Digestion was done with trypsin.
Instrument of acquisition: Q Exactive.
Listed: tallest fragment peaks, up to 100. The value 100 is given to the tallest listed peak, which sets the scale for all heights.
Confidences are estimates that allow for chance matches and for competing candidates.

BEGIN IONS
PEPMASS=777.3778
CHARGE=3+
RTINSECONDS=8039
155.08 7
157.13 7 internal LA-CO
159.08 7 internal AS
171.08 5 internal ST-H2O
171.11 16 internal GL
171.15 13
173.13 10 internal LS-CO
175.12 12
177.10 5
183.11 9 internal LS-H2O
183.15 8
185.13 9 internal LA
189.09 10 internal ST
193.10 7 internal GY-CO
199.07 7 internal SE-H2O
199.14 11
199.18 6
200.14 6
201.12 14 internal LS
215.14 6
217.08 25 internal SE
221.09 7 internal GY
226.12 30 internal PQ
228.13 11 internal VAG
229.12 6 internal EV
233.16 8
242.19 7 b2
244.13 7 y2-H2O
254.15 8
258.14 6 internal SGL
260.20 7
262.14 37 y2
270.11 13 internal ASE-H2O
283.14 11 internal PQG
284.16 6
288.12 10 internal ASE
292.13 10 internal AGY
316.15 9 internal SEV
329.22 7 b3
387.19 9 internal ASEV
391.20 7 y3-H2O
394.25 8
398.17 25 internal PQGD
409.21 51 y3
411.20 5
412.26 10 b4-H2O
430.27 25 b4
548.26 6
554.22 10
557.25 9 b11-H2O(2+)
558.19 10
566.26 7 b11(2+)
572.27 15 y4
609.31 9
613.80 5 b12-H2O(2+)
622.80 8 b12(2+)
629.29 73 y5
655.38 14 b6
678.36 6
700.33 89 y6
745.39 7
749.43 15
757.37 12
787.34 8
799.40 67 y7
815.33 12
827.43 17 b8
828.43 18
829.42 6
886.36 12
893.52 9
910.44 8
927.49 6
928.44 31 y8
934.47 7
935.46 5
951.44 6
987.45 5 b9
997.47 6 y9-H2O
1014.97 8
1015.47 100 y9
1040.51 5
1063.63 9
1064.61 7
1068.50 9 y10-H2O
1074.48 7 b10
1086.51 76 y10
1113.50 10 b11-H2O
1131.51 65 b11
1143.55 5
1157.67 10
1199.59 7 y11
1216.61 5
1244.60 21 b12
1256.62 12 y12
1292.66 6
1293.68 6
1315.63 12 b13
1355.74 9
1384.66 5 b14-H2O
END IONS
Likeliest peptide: KLSTPQGDC[Carbamidomethyl]SGLASEVAGYFDK, 0.99
Mods: carbamidomethylation on C9; Elemental formula: C100H156N26O36S; Theoretical neutral mass: 2329.0896 Da; Precursor mass error: +9.4 ppm; Backbone bonds with an ion: 17 of 21; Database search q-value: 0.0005; Order taken from the database: K1-L2, P5-Q6, G7-D8, D21-K22